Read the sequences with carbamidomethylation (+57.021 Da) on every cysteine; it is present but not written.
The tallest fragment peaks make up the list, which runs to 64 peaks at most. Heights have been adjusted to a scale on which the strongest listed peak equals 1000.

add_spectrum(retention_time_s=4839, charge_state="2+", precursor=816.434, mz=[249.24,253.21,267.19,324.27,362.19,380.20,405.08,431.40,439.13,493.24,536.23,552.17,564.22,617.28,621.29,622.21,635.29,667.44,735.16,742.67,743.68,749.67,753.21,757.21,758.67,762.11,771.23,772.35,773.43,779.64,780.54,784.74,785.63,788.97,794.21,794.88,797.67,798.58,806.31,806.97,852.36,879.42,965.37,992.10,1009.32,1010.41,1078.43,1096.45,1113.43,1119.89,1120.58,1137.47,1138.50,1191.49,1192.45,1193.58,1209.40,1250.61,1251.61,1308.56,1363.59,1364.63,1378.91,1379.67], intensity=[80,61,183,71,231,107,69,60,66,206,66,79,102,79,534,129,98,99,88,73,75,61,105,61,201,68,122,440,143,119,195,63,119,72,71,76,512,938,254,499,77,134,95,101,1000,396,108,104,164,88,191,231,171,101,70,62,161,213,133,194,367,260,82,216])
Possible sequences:
#1 DHADSNIVIMLVGNK(+6.02) | very strong
Intensity explained: 23% | Neutral mass: 1630.853 Da | Order not shown by the fragments: D1-H2, A3-D4, S5-I7, V12-G13, N14-K15
Fragment annotation: 267.19 y2 | 536.23 y5 | 667.44 y6 | 780.54 y7 | 879.42 y8 | 1379.67 y13 | 253.21 b2 | 439.13 b4 | 753.21 b7 | 852.36 b8 | 965.37 b9 | 1096.45 b10 | 1209.40 b11 | 405.08 y4-18 | 735.16 b7-18 | 1078.43 b10-18 | 1191.49 b11-18 | 1308.56 y12 or b12 | 806.97 p-18^2

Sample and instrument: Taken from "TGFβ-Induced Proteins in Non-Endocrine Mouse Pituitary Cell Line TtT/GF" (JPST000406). Material from Mus musculus was analysed. Conditions of this sample: strain: TtT/GF; material: cultured cells; silac mix: vehicle (light) and SB431542 TGFβ receptor I inhibitor (heavy); fraction: fraction 7. The proteins had been digested by trypsin. Instrument for these spectra: LTQ Orbitrap. Fragment m/z values are accurate only to about 0.5.